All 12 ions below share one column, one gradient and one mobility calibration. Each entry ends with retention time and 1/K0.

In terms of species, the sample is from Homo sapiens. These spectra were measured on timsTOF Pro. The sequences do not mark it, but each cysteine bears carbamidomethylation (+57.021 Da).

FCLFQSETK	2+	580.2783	52.0	0.908
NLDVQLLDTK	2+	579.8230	57.9	0.898
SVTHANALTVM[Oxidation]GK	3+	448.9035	23.3	0.764
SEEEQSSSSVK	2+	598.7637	1.3	0.879
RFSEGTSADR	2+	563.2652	7.7	0.870
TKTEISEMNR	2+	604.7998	18.4	0.920
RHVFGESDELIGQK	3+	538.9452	37.9	0.806
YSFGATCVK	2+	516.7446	36.1	0.854
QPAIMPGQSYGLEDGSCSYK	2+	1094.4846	55.4	1.197
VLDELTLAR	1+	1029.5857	53.7	1.324
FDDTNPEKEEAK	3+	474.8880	21.3	0.848
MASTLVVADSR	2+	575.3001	37.6	0.906